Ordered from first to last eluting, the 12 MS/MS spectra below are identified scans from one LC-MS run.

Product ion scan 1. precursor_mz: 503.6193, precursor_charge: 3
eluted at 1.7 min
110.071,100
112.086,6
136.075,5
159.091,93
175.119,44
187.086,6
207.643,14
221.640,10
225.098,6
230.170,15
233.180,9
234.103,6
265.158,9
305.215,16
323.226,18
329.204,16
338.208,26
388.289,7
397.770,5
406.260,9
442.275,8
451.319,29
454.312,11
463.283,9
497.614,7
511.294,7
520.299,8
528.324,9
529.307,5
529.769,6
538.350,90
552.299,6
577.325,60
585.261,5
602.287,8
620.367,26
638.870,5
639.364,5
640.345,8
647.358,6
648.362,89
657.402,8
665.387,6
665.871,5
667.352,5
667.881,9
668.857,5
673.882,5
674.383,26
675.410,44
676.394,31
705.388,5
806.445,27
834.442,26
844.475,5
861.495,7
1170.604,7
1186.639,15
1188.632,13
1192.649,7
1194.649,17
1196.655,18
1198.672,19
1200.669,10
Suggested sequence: (+304.21)-TGNAWHSK(+304.21)
Match confidence: 99%
Modifications: a TMTpro tag on the N-terminus and a TMTpro tag on K8; Molecular formula: C55[13C]14H107N15[15N]4O18; Precursor mass error: -2.1 ppm; Residues the ladder does not order: none
What each peak is:
110.071,100 H immonium
112.086,6 ?
136.075,5 ?
159.091,93 W immonium
175.119,44 ?
187.086,6 ?
207.643,14 ?
221.640,10 ?
225.098,6 int HS
230.170,15 ?
233.180,9 ?
234.103,6 ?
265.158,9 ?
305.215,16 whole tag
323.226,18 ?
329.204,16 y3-H2O++
338.208,26 y3++
388.289,7 ?
397.770,5 ?
406.260,9 b1
442.275,8 ?
451.319,29 y1
454.312,11 ?
463.283,9 b2
497.614,7 p-H2O+++
511.294,7 ?
520.299,8 ?
528.324,9 ?
529.307,5 ?
529.769,6 b7++
538.350,90 y2
552.299,6 y7++
577.325,60 b3
585.261,5 ?
602.287,8 ?
620.367,26 a4
638.870,5 ?
639.364,5 ?
640.345,8 ?
647.358,6 ?
648.362,89 b4
657.402,8 y3-H2O
665.387,6 ?
665.871,5 ?
667.352,5 ?
667.881,9 ?
668.857,5 ?
673.882,5 ?
674.383,26 ?
675.410,44 y3
676.394,31 ?
705.388,5 ?
806.445,27 a5
834.442,26 b5
844.475,5 ?
861.495,7 y4
1170.604,7 ?
1186.639,15 ?
1188.632,13 ?
1192.649,7 ?
1194.649,17 ?
1196.655,18 ?
1198.672,19 ?
1200.669,10 ?

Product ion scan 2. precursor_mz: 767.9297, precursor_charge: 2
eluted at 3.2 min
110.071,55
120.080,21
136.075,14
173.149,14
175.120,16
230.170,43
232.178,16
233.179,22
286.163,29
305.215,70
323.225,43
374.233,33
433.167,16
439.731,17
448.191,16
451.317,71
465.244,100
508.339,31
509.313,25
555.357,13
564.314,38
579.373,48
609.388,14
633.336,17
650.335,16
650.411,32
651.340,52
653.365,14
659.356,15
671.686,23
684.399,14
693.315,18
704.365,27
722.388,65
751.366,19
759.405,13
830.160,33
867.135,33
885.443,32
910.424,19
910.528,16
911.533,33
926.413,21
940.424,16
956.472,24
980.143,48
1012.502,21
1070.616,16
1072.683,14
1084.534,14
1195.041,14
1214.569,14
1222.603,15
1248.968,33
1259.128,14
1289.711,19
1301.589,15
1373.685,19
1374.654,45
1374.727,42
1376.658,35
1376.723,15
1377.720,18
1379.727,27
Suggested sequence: (+304.21)-C(+57.02)VSAYAGAK(+304.21)
Match confidence: 99%
Modifications: a TMTpro tag on the N-terminus, carbamidomethylation on C1 and a TMTpro tag on K9; Molecular formula: C55[13C]14H113N13[15N]4O19S; Precursor mass error: -1.4 ppm; Residues the ladder does not order: G7-A8
What each peak is:
110.071,55 ?
120.080,21 ?
136.075,14 Y immonium
173.149,14 ?
175.120,16 ?
230.170,43 ?
232.178,16 ?
233.179,22 ?
286.163,29 ?
305.215,70 whole tag
323.225,43 ?
374.233,33 ?
433.167,16 ?
439.731,17 ?
448.191,16 ?
451.317,71 y1
465.244,100 b1
508.339,31 ?
509.313,25 ?
555.357,13 ?
564.314,38 b2
579.373,48 y3
609.388,14 ?
633.336,17 b3-H2O
650.335,16 ?
650.411,32 y4
651.340,52 b3
653.365,14 ?
659.356,15 ?
671.686,23 ?
684.399,14 ?
693.315,18 ?
704.365,27 b4-H2O
722.388,65 b4
751.366,19 ?
759.405,13 p-NH3++
830.160,33 ?
867.135,33 ?
885.443,32 b5
910.424,19 ?
910.528,16 ?
911.533,33 ?
926.413,21 ?
940.424,16 ?
956.472,24 b6
980.143,48 ?
1012.502,21 ?
1070.616,16 y8
1072.683,14 ?
1084.534,14 b8
1195.041,14 ?
1214.569,14 ?
1222.603,15 ?
1248.968,33 ?
1259.128,14 ?
1289.711,19 ?
1301.589,15 ?
1373.685,19 ?
1374.654,45 ?
1374.727,42 ?
1376.658,35 ?
1376.723,15 ?
1377.720,18 ?
1379.727,27 ?

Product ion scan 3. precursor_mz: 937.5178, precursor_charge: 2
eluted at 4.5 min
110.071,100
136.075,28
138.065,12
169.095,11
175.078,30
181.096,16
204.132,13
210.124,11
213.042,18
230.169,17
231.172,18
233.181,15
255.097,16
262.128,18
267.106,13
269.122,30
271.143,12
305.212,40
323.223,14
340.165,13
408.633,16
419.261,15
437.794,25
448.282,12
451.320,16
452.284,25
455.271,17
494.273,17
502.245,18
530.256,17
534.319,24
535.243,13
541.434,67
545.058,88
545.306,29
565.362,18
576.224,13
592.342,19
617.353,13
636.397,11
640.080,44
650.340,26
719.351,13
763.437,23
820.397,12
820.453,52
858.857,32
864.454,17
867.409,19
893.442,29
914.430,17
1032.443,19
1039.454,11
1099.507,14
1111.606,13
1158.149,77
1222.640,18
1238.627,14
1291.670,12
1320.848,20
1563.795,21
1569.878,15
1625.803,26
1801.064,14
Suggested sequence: (+304.21)-GNSSLGMTVSANK(+304.21)
Match confidence: 98%
Modifications: a TMTpro tag on the N-terminus and a TMTpro tag on K13; Molecular formula: C66[13C]14H138N18[15N]4O26S; Precursor mass error: -0.7 ppm; Residues the ladder does not order: G1-S4, M7-S10
What each peak is:
110.071,100 ?
136.075,28 ?
138.065,12 ?
169.095,11 ?
175.078,30 ?
181.096,16 ?
204.132,13 ?
210.124,11 ?
213.042,18 ?
230.169,17 ?
231.172,18 ?
233.181,15 ?
255.097,16 ?
262.128,18 ?
267.106,13 ?
269.122,30 ?
271.143,12 ?
305.212,40 whole tag
323.223,14 ?
340.165,13 ?
408.633,16 ?
419.261,15 ?
437.794,25 ?
448.282,12 a2
451.320,16 y1
452.284,25 ?
455.271,17 ?
494.273,17 ?
502.245,18 ?
530.256,17 ?
534.319,24 ?
535.243,13 ?
541.434,67 ?
545.058,88 ?
545.306,29 b3-H2O
565.362,18 y2
576.224,13 ?
592.342,19 ?
617.353,13 ?
636.397,11 y3
640.080,44 ?
650.340,26 b4
719.351,13 ?
763.437,23 b5
820.397,12 ?
820.453,52 b6
858.857,32 ?
864.454,17 ?
867.409,19 ?
893.442,29 ?
914.430,17 ?
1032.443,19 ?
1039.454,11 ?
1099.507,14 ?
1111.606,13 y8
1158.149,77 ?
1222.640,18 ?
1238.627,14 b10
1291.670,12 b11-H2O
1320.848,20 ?
1563.795,21 ?
1569.878,15 ?
1625.803,26 ?
1801.064,14 ?

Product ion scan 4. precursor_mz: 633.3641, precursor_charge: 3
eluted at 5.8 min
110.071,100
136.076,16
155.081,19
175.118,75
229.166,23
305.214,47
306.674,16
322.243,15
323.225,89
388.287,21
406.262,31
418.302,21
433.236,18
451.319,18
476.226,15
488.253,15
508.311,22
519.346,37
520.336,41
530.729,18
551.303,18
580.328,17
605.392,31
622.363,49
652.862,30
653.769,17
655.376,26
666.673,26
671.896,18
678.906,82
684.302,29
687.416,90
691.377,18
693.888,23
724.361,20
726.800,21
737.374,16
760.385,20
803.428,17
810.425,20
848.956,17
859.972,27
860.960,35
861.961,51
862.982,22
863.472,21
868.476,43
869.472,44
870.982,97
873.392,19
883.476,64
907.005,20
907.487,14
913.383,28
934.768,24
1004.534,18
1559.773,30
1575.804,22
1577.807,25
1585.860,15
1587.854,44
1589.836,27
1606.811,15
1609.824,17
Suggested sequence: (+304.21)-K(+304.21)YDEVLHMVR
Match confidence: 90%
Modifications: a TMTpro tag on the N-terminus and a TMTpro tag on K1; Molecular formula: C73[13C]14H142N18[15N]4O22S; Precursor mass error: -1.9 ppm; Residues the ladder does not order: K1-D3, E4-V5, H7-V9
What each peak is:
110.071,100 H immonium
136.076,16 Y immonium
155.081,19 ?
175.118,75 y1
229.166,23 ?
305.214,47 whole tag
306.674,16 ?
322.243,15 ?
323.225,89 ?
388.287,21 ?
406.262,31 ?
418.302,21 ?
433.236,18 y7-H2O++
451.319,18 ?
476.226,15 ?
488.253,15 ?
508.311,22 b3++
519.346,37 ?
520.336,41 ?
530.729,18 ?
551.303,18 ?
580.328,17 ?
605.392,31 ?
622.363,49 b5++
652.862,30 ?
653.769,17 ?
655.376,26 y5
666.673,26 ?
671.896,18 ?
678.906,82 b6++
684.302,29 ?
687.416,90 ?
691.377,18 ?
693.888,23 ?
724.361,20 ?
726.800,21 ?
737.374,16 ?
760.385,20 ?
803.428,17 ?
810.425,20 ?
848.956,17 ?
859.972,27 ?
860.960,35 ?
861.961,51 ?
862.982,22 ?
863.472,21 ?
868.476,43 ?
869.472,44 ?
870.982,97 ?
873.392,19 ?
883.476,64 y7
907.005,20 ?
907.487,14 ?
913.383,28 ?
934.768,24 ?
1004.534,18 ?
1559.773,30 ?
1575.804,22 ?
1577.807,25 ?
1585.860,15 ?
1587.854,44 ?
1589.836,27 ?
1606.811,15 ?
1609.824,17 ?

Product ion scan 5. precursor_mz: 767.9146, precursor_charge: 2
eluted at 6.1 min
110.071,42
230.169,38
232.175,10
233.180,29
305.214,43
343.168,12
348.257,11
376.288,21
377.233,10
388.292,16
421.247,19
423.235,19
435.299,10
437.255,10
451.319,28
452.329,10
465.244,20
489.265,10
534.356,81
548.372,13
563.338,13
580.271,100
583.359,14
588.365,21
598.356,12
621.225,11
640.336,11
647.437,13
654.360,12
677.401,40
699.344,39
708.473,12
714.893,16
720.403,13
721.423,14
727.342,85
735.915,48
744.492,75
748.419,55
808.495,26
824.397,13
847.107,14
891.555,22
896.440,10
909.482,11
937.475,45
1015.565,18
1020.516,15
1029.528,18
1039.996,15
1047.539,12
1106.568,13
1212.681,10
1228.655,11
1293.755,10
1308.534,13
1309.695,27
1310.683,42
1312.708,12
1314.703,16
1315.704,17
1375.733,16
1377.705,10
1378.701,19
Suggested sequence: (+304.21)-C(+57.02)DFPIM(+15.99)K(+304.21)
Match confidence: 99%
Modifications: a TMTpro tag on the N-terminus, carbamidomethylation on C1, oxidation on M6 and a TMTpro tag on K7; Molecular formula: C56[13C]14H113N11[15N]4O18S2; Precursor mass error: -2.2 ppm; Residues the ladder does not order: none
What each peak is:
110.071,42 ?
230.169,38 ?
232.175,10 ?
233.180,29 ?
305.214,43 whole tag
343.168,12 ?
348.257,11 ?
376.288,21 ?
377.233,10 ?
388.292,16 ?
421.247,19 ?
423.235,19 ?
435.299,10 ?
437.255,10 a1
451.319,28 y1
452.329,10 ?
465.244,20 b1
489.265,10 ?
534.356,81 y2-CH4SO
548.372,13 ?
563.338,13 ?
580.271,100 b2
583.359,14 ?
588.365,21 ?
598.356,12 y2
621.225,11 ?
640.336,11 ?
647.437,13 y3-CH4SO
654.360,12 ?
677.401,40 ?
699.344,39 a3
708.473,12 ?
714.893,16 ?
720.403,13 ?
721.423,14 ?
727.342,85 b3
735.915,48 p-CH4SO++
744.492,75 y4-CH4SO
748.419,55 ?
808.495,26 y4
824.397,13 b4
847.107,14 ?
891.555,22 ?
896.440,10 ?
909.482,11 a5
937.475,45 b5
1015.565,18 ?
1020.516,15 b6-CH4SO
1029.528,18 ?
1039.996,15 ?
1047.539,12 ?
1106.568,13 ?
1212.681,10 ?
1228.655,11 ?
1293.755,10 ?
1308.534,13 ?
1309.695,27 ?
1310.683,42 ?
1312.708,12 ?
1314.703,16 ?
1315.704,17 ?
1375.733,16 ?
1377.705,10 ?
1378.701,19 ?

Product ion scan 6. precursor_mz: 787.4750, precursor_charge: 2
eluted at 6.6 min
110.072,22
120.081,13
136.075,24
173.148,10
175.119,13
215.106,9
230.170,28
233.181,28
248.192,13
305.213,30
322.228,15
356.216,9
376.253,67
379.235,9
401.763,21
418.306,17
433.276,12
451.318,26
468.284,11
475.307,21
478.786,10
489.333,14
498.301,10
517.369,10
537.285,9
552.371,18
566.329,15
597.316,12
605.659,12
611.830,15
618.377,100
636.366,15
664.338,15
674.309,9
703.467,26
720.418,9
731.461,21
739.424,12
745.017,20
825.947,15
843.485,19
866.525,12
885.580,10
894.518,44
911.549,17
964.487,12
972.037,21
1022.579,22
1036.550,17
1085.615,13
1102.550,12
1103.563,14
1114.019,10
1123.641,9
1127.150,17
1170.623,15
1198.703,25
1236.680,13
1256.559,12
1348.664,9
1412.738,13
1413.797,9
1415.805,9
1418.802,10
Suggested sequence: (+304.21)-ALEIYQTK(+304.21)
Match confidence: 99%
Modifications: a TMTpro tag on the N-terminus and a TMTpro tag on K8; Molecular formula: C60[13C]14H122N12[15N]4O20; Precursor mass error: -1.1 ppm; Residues the ladder does not order: none
What each peak is:
110.072,22 ?
120.081,13 ?
136.075,24 Y immonium
173.148,10 ?
175.119,13 ?
215.106,9 ?
230.170,28 ?
233.181,28 ?
248.192,13 ?
305.213,30 whole tag
322.228,15 ?
356.216,9 int LEI
376.253,67 b1
379.235,9 ?
401.763,21 ?
418.306,17 ?
433.276,12 ?
451.318,26 y1
468.284,11 ?
475.307,21 ?
478.786,10 y5++
489.333,14 b2
498.301,10 ?
517.369,10 ?
537.285,9 ?
552.371,18 y2
566.329,15 ?
597.316,12 ?
605.659,12 ?
611.830,15 ?
618.377,100 b3
636.366,15 ?
664.338,15 ?
674.309,9 ?
703.467,26 a4
720.418,9 ?
731.461,21 b4
739.424,12 ?
745.017,20 ?
825.947,15 ?
843.485,19 y4
866.525,12 a5
885.580,10 ?
894.518,44 b5
911.549,17 ?
964.487,12 ?
972.037,21 ?
1022.579,22 b6
1036.550,17 ?
1085.615,13 y6
1102.550,12 ?
1103.563,14 ?
1114.019,10 ?
1123.641,9 b7
1127.150,17 ?
1170.623,15 ?
1198.703,25 y7
1236.680,13 ?
1256.559,12 ?
1348.664,9 ?
1412.738,13 ?
1413.797,9 ?
1415.805,9 ?
1418.802,10 ?

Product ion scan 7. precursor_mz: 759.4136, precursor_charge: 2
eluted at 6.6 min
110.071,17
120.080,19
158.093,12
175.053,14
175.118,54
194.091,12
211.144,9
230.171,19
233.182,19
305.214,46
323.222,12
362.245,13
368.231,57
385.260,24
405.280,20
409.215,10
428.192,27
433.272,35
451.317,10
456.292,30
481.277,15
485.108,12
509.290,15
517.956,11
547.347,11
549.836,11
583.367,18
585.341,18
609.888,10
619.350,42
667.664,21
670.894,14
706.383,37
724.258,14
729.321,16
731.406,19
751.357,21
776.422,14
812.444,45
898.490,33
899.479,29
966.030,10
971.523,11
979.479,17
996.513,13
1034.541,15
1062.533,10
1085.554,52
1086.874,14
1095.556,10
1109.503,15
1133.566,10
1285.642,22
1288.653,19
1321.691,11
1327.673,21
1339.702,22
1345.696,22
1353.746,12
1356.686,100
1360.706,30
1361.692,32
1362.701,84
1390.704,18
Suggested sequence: (+304.21)-QWSPC(+57.02)VAPLR
Match confidence: 99%
Modifications: a TMTpro tag on the N-terminus and carbamidomethylation on C5; Molecular formula: C62[13C]7H109N17[15N]2O17S; Precursor mass error: -1.2 ppm; Residues the ladder does not order: P4-V6, P8-L9
What each peak is:
110.071,17 ?
120.080,19 ?
158.093,12 y1-NH3
175.053,14 ?
175.118,54 y1
194.091,12 ?
211.144,9 ?
230.171,19 ?
233.182,19 ?
305.214,46 whole tag
323.222,12 ?
362.245,13 ?
368.231,57 y3-NH3
385.260,24 y3
405.280,20 a1
409.215,10 ?
428.192,27 int PC(+57.02)VA
433.272,35 b1
451.317,10 ?
456.292,30 y4
481.277,15 ?
485.108,12 ?
509.290,15 ?
517.956,11 ?
547.347,11 ?
549.836,11 ?
583.367,18 ?
585.341,18 ?
609.888,10 ?
619.350,42 b2
667.664,21 ?
670.894,14 ?
706.383,37 b3
724.258,14 ?
729.321,16 ?
731.406,19 ?
751.357,21 ?
776.422,14 ?
812.444,45 y7
898.490,33 ?
899.479,29 y8
966.030,10 ?
971.523,11 ?
979.479,17 ?
996.513,13 ?
1034.541,15 a6
1062.533,10 b6
1085.554,52 y9
1086.874,14 ?
1095.556,10 ?
1109.503,15 ?
1133.566,10 b7
1285.642,22 ?
1288.653,19 ?
1321.691,11 ?
1327.673,21 ?
1339.702,22 ?
1345.696,22 ?
1353.746,12 ?
1356.686,100 ?
1360.706,30 ?
1361.692,32 ?
1362.701,84 ?
1390.704,18 ?

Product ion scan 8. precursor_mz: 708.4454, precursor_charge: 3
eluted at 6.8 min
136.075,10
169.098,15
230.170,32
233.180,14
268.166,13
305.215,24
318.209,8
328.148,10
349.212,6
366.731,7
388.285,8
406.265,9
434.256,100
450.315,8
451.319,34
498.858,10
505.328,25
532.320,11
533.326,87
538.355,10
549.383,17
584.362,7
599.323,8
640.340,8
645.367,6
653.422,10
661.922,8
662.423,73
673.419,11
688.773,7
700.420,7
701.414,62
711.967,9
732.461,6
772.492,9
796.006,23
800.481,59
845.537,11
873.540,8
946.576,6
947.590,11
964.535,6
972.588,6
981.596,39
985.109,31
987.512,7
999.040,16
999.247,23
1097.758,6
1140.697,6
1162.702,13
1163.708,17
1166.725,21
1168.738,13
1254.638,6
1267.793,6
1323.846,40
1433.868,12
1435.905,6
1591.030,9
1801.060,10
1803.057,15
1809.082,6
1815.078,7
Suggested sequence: (+304.21)-EVPAVPETLK(+304.21)K(+304.21)
Match confidence: 99%
Modifications: a TMTpro tag on the N-terminus, a TMTpro tag on K10 and a TMTpro tag on K11; Molecular formula: C79[13C]21H170N16[15N]6O26; Precursor mass error: -1.9 ppm; Residues the ladder does not order: P3-A4, P6-E7, L9-K10
What each peak is:
136.075,10 ?
169.098,15 int PA
230.170,32 ?
233.180,14 ?
268.166,13 int VPA
305.215,24 whole tag
318.209,8 ?
328.148,10 int PET
349.212,6 ?
366.731,7 ?
388.285,8 ?
406.265,9 a1
434.256,100 b1
450.315,8 ?
451.319,34 y1
498.858,10 y3++
505.328,25 a2
532.320,11 ?
533.326,87 b2
538.355,10 ?
549.383,17 y4++
584.362,7 ?
599.323,8 ?
640.340,8 ?
645.367,6 ?
653.422,10 y6-H2O++
661.922,8 ?
662.423,73 y6++
673.419,11 a4
688.773,7 ?
700.420,7 ?
701.414,62 b4
711.967,9 y7++
732.461,6 ?
772.492,9 a5
796.006,23 y9++
800.481,59 b5
845.537,11 y10++
873.540,8 int PETLK(+304.21)
946.576,6 ?
947.590,11 ?
964.535,6 ?
972.588,6 ?
981.596,39 ?
985.109,31 ?
987.512,7 ?
999.040,16 ?
999.247,23 ?
1097.758,6 y4
1140.697,6 ?
1162.702,13 ?
1163.708,17 ?
1166.725,21 ?
1168.738,13 ?
1254.638,6 ?
1267.793,6 ?
1323.846,40 y6
1433.868,12 ?
1435.905,6 ?
1591.030,9 y9
1801.060,10 ?
1803.057,15 ?
1809.082,6 ?
1815.078,7 ?

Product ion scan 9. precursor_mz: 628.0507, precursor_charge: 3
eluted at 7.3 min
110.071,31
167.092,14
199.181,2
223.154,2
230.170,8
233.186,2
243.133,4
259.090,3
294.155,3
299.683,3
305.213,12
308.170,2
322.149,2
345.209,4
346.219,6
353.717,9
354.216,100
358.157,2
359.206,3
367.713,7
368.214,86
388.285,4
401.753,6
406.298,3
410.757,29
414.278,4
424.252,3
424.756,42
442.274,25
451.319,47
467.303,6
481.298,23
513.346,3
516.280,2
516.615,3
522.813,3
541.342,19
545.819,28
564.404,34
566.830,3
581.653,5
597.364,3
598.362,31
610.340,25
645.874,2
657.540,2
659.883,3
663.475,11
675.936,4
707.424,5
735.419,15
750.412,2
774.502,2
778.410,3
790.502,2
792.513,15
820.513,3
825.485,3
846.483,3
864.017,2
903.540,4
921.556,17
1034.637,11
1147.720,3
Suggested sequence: (+304.21)-HVGHLLEEVLK(+304.21)
Match confidence: 99%
Modifications: a TMTpro tag on the N-terminus and a TMTpro tag on K11; Molecular formula: C74[13C]14H146N18[15N]4O22; Precursor mass error: -1.6 ppm; Residues the ladder does not order: none
What each peak is:
110.071,31 H immonium
167.092,14 ?
199.181,2 ?
223.154,2 ?
230.170,8 ?
233.186,2 ?
243.133,4 int LE
259.090,3 int EE
294.155,3 int VGH
299.683,3 b3++
305.213,12 whole tag
308.170,2 int GHL
322.149,2 ?
345.209,4 ?
346.219,6 ?
353.717,9 ?
354.216,100 ?
358.157,2 int EEV
359.206,3 b4-H2O++
367.713,7 ?
368.214,86 b4++
388.285,4 ?
401.753,6 ?
406.298,3 ?
410.757,29 ?
414.278,4 a1
424.252,3 ?
424.756,42 b5++
442.274,25 b1
451.319,47 y1
467.303,6 ?
481.298,23 b6++
513.346,3 a2
516.280,2 ?
516.615,3 ?
522.813,3 ?
541.342,19 b2
545.819,28 b7++
564.404,34 y2
566.830,3 ?
581.653,5 ?
597.364,3 ?
598.362,31 b3
610.340,25 b8++
645.874,2 ?
657.540,2 ?
659.883,3 ?
663.475,11 y3
675.936,4 ?
707.424,5 a4
735.419,15 b4
750.412,2 ?
774.502,2 y4-H2O
778.410,3 ?
790.502,2 ?
792.513,15 y4
820.513,3 ?
825.485,3 ?
846.483,3 ?
864.017,2 ?
903.540,4 y5-H2O
921.556,17 y5
1034.637,11 y6
1147.720,3 y7

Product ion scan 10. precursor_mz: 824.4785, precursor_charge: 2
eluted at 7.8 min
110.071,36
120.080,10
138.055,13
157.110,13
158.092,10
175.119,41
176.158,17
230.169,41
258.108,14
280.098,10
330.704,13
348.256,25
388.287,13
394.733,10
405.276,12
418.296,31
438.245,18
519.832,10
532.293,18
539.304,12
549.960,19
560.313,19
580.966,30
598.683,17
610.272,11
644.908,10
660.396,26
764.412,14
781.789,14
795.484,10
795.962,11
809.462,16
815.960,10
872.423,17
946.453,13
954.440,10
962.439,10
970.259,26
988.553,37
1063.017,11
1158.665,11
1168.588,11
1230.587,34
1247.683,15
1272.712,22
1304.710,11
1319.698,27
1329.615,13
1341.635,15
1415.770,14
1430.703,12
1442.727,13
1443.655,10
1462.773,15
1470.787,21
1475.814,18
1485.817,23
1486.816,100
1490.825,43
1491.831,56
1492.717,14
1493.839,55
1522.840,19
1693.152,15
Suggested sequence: (+304.21)-ANGLQSC(+57.02)VIIIR
Match confidence: 90%
Modifications: a TMTpro tag on the N-terminus and carbamidomethylation on C7; Molecular formula: C65[13C]7H127N19[15N]2O20S; Precursor mass error: -2.3 ppm; Residues the ladder does not order: G3-L4, Q5-I9
What each peak is:
110.071,36 ?
120.080,10 ?
138.055,13 ?
157.110,13 ?
158.092,10 y1-NH3
175.119,41 y1
176.158,17 ?
230.169,41 ?
258.108,14 ?
280.098,10 ?
330.704,13 ?
348.256,25 a1
388.287,13 ?
394.733,10 ?
405.276,12 ?
418.296,31 ?
438.245,18 ?
519.832,10 ?
532.293,18 ?
539.304,12 ?
549.960,19 ?
560.313,19 ?
580.966,30 ?
598.683,17 ?
610.272,11 ?
644.908,10 ?
660.396,26 b4
764.412,14 ?
781.789,14 ?
795.484,10 ?
795.962,11 ?
809.462,16 ?
815.960,10 p-NH3++
872.423,17 ?
946.453,13 ?
954.440,10 ?
962.439,10 ?
970.259,26 ?
988.553,37 y8
1063.017,11 ?
1158.665,11 y10
1168.588,11 ?
1230.587,34 ?
1247.683,15 b9
1272.712,22 y11
1304.710,11 ?
1319.698,27 ?
1329.615,13 ?
1341.635,15 ?
1415.770,14 ?
1430.703,12 ?
1442.727,13 ?
1443.655,10 ?
1462.773,15 ?
1470.787,21 ?
1475.814,18 ?
1485.817,23 ?
1486.816,100 ?
1490.825,43 ?
1491.831,56 ?
1492.717,14 ?
1493.839,55 ?
1522.840,19 ?
1693.152,15 ?

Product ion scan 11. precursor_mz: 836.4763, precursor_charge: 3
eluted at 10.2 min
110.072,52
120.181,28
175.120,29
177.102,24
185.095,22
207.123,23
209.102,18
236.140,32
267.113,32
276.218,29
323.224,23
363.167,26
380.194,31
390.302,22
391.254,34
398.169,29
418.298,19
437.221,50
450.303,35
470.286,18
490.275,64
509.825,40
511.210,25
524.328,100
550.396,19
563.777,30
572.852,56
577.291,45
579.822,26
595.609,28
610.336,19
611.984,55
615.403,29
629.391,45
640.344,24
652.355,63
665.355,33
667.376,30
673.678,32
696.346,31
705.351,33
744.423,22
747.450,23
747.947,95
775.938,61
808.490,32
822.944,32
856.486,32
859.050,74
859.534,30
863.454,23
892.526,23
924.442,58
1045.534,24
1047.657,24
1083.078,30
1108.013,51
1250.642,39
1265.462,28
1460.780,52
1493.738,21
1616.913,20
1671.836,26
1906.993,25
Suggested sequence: (+304.21)-K(+304.21)YFPIPVEHLEEEIR
Match confidence: 90%
Modifications: a TMTpro tag on the N-terminus and a TMTpro tag on K1; Molecular formula: C105[13C]14H185N23[15N]4O31; Precursor mass error: -0.4 ppm; Residues the ladder does not order: K1-F3, V7-I14
What each peak is:
110.072,52 H immonium
120.181,28 ?
175.120,29 y1
177.102,24 ?
185.095,22 ?
207.123,23 ?
209.102,18 ?
236.140,32 ?
267.113,32 ?
276.218,29 ?
323.224,23 ?
363.167,26 ?
380.194,31 ?
390.302,22 ?
391.254,34 ?
398.169,29 ?
418.298,19 ?
437.221,50 ?
450.303,35 ?
470.286,18 ?
490.275,64 ?
509.825,40 ?
511.210,25 ?
524.328,100 b3++
550.396,19 ?
563.777,30 ?
572.852,56 b4++
577.291,45 y9++
579.822,26 ?
595.609,28 ?
610.336,19 ?
611.984,55 ?
615.403,29 ?
629.391,45 b5++
640.344,24 ?
652.355,63 ?
665.355,33 ?
667.376,30 ?
673.678,32 ?
696.346,31 ?
705.351,33 ?
744.423,22 ?
747.450,23 ?
747.947,95 ?
775.938,61 ?
808.490,32 ?
822.944,32 ?
856.486,32 ?
859.050,74 ?
859.534,30 ?
863.454,23 ?
892.526,23 ?
924.442,58 ?
1045.534,24 ?
1047.657,24 b3
1083.078,30 ?
1108.013,51 ?
1250.642,39 y10
1265.462,28 ?
1460.780,52 y12
1493.738,21 ?
1616.913,20 ?
1671.836,26 ?
1906.993,25 ?

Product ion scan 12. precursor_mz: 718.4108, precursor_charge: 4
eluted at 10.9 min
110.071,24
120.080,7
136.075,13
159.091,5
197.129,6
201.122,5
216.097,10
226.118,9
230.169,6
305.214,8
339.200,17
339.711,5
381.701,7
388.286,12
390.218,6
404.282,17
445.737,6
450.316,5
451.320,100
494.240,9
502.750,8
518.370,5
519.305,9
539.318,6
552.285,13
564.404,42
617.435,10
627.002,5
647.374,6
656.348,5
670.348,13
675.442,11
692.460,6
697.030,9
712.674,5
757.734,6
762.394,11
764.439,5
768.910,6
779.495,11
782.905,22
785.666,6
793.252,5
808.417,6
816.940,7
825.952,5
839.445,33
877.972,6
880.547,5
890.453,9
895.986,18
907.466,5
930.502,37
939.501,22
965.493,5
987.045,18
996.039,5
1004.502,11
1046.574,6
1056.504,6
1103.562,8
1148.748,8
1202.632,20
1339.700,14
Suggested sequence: (+304.21)-VDQDQNVVHPQLLSLTSQLK(+304.21)
Match confidence: 99%
Modifications: a TMTpro tag on the N-terminus and a TMTpro tag on K20; Molecular formula: C114[13C]14H214N30[15N]4O39; Precursor mass error: -0.6 ppm; Residues the ladder does not order: P10-Q11
What each peak is:
110.071,24 H immonium
120.080,7 ?
136.075,13 ?
159.091,5 ?
197.129,6 ?
201.122,5 int LS
216.097,10 int SQ
226.118,9 int PQ
230.169,6 ?
305.214,8 whole tag
339.200,17 int PQL
339.711,5 ?
381.701,7 ?
388.286,12 ?
390.218,6 ?
404.282,17 b1
445.737,6 ?
450.316,5 ?
451.320,100 y1
494.240,9 ?
502.750,8 ?
518.370,5 ?
519.305,9 b2
539.318,6 int PQLLS
552.285,13 ?
564.404,42 y2
617.435,10 ?
627.002,5 ?
647.374,6 b3
656.348,5 ?
670.348,13 b9++
675.442,11 y3-NH3
692.460,6 y3
697.030,9 ?
712.674,5 ?
757.734,6 ?
762.394,11 b4
764.439,5 ?
768.910,6 ?
779.495,11 y4
782.905,22 b11++
785.666,6 ?
793.252,5 ?
808.417,6 ?
816.940,7 ?
825.952,5 ?
839.445,33 b12++
877.972,6 ?
880.547,5 y5
890.453,9 b5
895.986,18 b13++
907.466,5 ?
930.502,37 b14-H2O++
939.501,22 b14++
965.493,5 ?
987.045,18 b15-H2O++
996.039,5 b15++
1004.502,11 b6
1046.574,6 b16++
1056.504,6 ?
1103.562,8 b7
1148.748,8 ?
1202.632,20 b8
1339.700,14 b9

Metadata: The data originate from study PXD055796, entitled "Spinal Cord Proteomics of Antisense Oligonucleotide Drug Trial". The sample derives from Homo sapiens. Proteolytic enzyme: trypsin. The measurements used Orbitrap Astral as the mass spectrometer and HCD for fragmentation.